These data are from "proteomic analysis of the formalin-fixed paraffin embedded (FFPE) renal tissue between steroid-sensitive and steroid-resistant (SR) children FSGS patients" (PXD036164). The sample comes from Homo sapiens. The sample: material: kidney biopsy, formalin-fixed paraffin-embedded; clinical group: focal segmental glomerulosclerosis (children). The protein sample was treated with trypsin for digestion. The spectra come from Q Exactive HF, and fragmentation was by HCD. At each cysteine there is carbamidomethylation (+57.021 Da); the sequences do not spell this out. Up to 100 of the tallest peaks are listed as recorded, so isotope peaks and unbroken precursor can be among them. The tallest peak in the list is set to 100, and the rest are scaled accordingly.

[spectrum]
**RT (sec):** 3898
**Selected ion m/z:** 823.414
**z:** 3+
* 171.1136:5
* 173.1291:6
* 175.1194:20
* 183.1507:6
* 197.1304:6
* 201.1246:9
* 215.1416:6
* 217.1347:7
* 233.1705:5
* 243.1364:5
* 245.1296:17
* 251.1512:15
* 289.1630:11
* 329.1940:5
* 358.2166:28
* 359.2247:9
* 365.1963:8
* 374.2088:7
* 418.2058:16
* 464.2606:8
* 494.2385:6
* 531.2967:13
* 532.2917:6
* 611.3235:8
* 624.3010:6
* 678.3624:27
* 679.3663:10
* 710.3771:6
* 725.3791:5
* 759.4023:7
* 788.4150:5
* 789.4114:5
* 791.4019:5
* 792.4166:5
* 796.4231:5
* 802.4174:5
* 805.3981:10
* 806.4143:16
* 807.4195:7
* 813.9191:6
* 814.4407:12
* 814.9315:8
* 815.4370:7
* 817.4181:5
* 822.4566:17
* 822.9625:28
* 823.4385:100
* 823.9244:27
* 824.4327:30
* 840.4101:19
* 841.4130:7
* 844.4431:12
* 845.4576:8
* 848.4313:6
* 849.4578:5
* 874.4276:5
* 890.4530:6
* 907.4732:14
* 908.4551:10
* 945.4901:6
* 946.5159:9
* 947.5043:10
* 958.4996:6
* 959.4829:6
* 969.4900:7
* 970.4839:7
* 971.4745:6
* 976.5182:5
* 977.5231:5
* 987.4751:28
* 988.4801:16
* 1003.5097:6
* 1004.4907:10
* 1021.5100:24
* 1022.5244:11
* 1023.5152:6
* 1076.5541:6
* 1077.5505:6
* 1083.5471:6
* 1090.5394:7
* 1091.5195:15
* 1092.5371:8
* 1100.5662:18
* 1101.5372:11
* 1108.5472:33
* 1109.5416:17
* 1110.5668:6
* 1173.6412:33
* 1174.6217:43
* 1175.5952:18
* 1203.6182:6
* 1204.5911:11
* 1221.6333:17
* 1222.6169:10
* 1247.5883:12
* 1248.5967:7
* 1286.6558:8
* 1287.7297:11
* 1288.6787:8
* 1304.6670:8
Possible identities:
1) LHNVFNDFLM(ox)LSNTQFIENR - 99%
Modifications: oxidation on M10
Elemental formula: C110H166N30O33S
Calculated mass: 2467.1954 Da
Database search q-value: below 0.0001
Measured neutral mass: 2467.220 Da
Peak assignments: y(9) 1108.5472, b(8) 987.4751, y(5) 678.3624, y(8) 1021.5100, y(1) 175.1194, b(7) 840.4101, b(9) 1100.5662, y(9) iso1 1109.5416, y(10) 1221.6333, y(6) 806.4143, b(8) iso1 988.4801, y(3) 418.2058, b(2) 251.1512, y(9)-NH3 1091.5195, y(7) 907.4732, y(4) 531.2967, b(10) 1247.5883, y(2) 289.1630, y(10)-NH3 1204.5911, y(8)-NH3 1004.4907, y(5) iso1 679.3663, internal-LS 201.1246, y(11)-CH4SO 1304.6670, b(5) 611.3235, b(3) 365.1963, b(4) 464.2606, y(6) iso1 807.4195, b(10) iso1 1248.5967, b(16)++ 969.4900, b(7) iso1 841.4130, b(18)++ 1090.5394, b(10)++ 624.3010, y(10)-H2O 1203.6182, y(8)-H2O 1003.5097, a(8) 959.4829, b(9)-NH3 1083.5471, internal-IE-CO 215.1416, y(7)-NH3 890.4530, b(8)++ 494.2385, internal-LS-CO 173.1291, p-H2O+++ 817.4181, b(6) 725.3791, internal-IE 243.1364, y(6)-H2O 788.4150